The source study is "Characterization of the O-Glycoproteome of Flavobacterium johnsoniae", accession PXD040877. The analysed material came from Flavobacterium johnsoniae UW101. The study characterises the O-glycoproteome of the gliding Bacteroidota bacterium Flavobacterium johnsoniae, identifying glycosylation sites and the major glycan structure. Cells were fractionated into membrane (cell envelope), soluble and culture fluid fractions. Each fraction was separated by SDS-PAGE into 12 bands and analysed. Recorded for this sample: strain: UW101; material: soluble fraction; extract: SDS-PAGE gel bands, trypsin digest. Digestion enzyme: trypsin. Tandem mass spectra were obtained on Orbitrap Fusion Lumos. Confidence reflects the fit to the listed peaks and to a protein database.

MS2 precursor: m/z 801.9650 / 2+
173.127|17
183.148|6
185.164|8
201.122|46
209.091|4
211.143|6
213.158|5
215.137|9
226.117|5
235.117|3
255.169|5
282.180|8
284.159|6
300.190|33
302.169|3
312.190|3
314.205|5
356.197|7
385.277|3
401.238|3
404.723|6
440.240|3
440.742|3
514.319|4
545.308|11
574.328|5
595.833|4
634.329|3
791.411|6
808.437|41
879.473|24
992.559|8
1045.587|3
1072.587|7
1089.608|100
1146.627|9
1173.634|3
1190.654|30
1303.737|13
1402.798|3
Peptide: SLVITPIAPHNLTAR
Probability: 0.99
Alternative assignments: n/a
Formula: C72H123N21O20; Calculated monoisotopic mass: 1601.9253 Da; Precursor error: -6.2 ppm; Explained intensity: 90%; Bond coverage: 8 of 14; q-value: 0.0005; Organism: Flavobacterium johnsoniae; Observed mass: 1601.915 Da; Stretches of unproven order: S1-L2, P9-H10, N11-R15
Interpreted peaks:
1089.608  y10
201.122  b2
808.437  y7
300.190  b3
1190.654  y11
879.473  y8
173.127  a2
1303.737  y12
545.308  y10^2
215.137  internal-IT
185.164  internal-LV-CO
282.180  b3-H2O
992.559  y9
1072.587  y10-NH3
183.148  internal-PI-CO
791.411  y7-NH3
211.143  internal-PI
404.723  y7^2
314.205  internal-VIT
574.328  y5
213.158  internal-LV
514.319  b5
595.833  y11^2
440.742  y8^2+i
312.190  internal-ITP
1402.798  y13
440.240  y8^2
634.329  internal-PHNLTA
235.117  internal-PH
1173.634  y11-NH3